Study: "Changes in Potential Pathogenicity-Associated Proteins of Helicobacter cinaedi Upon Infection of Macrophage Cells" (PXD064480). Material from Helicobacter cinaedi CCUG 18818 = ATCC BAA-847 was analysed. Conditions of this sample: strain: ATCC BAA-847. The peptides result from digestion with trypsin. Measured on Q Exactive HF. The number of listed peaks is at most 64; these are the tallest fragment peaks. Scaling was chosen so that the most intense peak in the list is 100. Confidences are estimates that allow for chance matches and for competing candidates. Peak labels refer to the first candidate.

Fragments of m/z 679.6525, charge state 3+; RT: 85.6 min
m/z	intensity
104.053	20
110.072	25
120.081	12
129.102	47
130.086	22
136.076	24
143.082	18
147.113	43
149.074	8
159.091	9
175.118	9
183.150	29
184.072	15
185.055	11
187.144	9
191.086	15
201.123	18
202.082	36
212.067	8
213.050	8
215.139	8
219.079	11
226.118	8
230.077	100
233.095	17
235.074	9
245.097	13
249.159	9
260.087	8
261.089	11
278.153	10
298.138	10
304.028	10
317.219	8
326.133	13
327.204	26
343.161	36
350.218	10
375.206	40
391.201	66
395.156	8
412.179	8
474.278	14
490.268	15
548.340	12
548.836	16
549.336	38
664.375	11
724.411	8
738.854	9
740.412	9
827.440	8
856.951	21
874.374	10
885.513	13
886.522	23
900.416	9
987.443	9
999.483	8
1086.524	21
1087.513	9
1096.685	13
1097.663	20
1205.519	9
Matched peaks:
Imm-M: 104.053
Imm-H: 110.072
y1-H2O: 129.102
y1-NH3: 130.086
Imm-Y: 136.076
y1: 147.113
a2: 202.082
b2-H2O: 212.067
b2-NH3: 213.050
b2: 230.077
int. SGD: 260.087
b3-NH3: 326.133
y3-CH4SO: 327.204
b3: 343.161
int. HIV: 350.218
y3: 391.201
b4-H2O: 412.179
y4: 490.268
y13^2+: 738.854
y6: 740.412
Matches:
1. NDISMSGDYSNLHIVPM[Oxidation]K - possible
2. NDISM[Oxidation]SGDYSNLHIVPMK - unlikely
Observed mass: 2035.936 Da